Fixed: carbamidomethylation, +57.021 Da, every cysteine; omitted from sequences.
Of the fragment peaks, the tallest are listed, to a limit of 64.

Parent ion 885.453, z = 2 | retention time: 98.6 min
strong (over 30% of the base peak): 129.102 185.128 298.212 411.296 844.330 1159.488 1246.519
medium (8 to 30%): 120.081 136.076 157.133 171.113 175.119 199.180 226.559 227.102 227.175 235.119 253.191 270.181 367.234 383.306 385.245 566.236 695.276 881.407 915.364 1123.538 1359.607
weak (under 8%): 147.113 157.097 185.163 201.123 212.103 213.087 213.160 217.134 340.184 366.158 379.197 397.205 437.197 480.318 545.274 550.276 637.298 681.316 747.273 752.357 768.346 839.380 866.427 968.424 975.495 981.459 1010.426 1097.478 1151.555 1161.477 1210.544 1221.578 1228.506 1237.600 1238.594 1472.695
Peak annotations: 120.081 -> immonium F; 157.133 -> a2+; 185.128 -> b2+; 199.180 -> int LI-CO; 201.123 -> int IS; 227.175 -> int LI; 235.119 -> int PH; 298.212 -> b3+; 366.158 -> int PHM; 411.296 -> b4+; 437.197 -> int APHM; 550.276 -> int PFAPH; 566.236 -> int PHMAE; 681.316 -> int PFAPHM; 695.276 -> int PHMAEE; 747.273 -> y6+; 844.330 -> y7+; 915.364 -> y8+; 1159.488 -> y10+; 1228.506 -> y11-H2O+; 1246.519 -> y11+; 1359.607 -> y12+; 1472.695 -> y13+
Best match: IALIISPFAPHMAEEM, 0.99
Modified residues: none
Bond coverage: 8 of 15
Source protein: Leucine--tRNA ligase (leuS, H9U9L7)
Residues: 717-732
Taxon: Fervidobacterium pennivorans
Specificity: one end was not made by the enzyme
Residues whose order the peaks leave open: I1-A2, P7-F8, H11-M16

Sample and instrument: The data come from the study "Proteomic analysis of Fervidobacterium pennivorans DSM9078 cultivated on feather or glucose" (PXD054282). Sample organism: Fervidobacterium pennivorans DSM 9078. Sample details: strain: DSM 9078; genome: CP003260. enzyme=trypsin. Instrument | Orbitrap Exploris 480.